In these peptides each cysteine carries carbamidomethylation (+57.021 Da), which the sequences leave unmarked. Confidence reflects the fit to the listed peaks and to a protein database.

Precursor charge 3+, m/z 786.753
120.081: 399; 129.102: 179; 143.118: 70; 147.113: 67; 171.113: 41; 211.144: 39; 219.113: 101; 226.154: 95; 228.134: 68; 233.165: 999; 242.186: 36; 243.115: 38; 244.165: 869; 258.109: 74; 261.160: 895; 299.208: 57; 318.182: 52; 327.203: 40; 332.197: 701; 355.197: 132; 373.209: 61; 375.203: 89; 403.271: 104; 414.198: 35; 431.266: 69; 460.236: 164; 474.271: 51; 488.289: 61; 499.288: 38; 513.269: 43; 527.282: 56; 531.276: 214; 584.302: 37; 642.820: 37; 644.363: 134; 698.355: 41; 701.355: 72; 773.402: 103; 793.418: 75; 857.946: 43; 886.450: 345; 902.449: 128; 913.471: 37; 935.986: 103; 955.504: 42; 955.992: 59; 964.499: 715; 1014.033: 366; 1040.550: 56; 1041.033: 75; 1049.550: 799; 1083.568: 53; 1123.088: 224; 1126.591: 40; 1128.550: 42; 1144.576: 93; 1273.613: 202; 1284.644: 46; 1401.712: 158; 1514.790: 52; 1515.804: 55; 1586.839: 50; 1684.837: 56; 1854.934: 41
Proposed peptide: IFAVGVGEALKEELEEIASEPK (confidence 99%)
Molecular formula: C106H172N24O36; Theoretical neutral mass: 2357.2366 Da
Ions assigned: {"immonium F": 120.081, "y1-H2O": 129.102, "AV-CO internal": 143.118, "y1": 147.113, "AV internal": 171.113, "FA internal": 219.113, "y2-H2O": 226.154, "AVG internal": 228.134, "a2": 233.165, "LK internal": 242.186, "y2": 244.165, "GEA internal": 258.109, "b2": 261.160, "FAV internal": 318.182, "AVGV internal": 327.203, "b3": 332.197, "y3-H2O": 355.197, "y3": 373.209, "FAVG internal": 375.203, "a4": 403.271, "b4": 431.266, "y4": 460.236, "b5": 488.289, "y5-H2O": 513.269, "y5": 531.276, "y6": 644.363, "y12^2": 701.355, "y7": 773.402, "b15^2": 793.418, "b16^2": 857.946, "y16^2": 886.450, "y8": 902.449, "y17^2": 935.986, "y18-H2O^2": 955.504, "y18-NH3^2": 955.992, "y18^2": 964.499, "y19^2": 1014.033, "y20-H2O^2": 1040.550, "y20-NH3^2": 1041.033, "y20^2": 1049.550, "y21^2": 1123.088, "y10": 1144.576, "y11": 1273.613, "y12": 1401.712, "y13": 1514.790, "y13 M+1": 1515.804}

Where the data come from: Recorded for this sample: run type: standard. Fragmentation was carried out by HCD. The peptides are synthetic standards.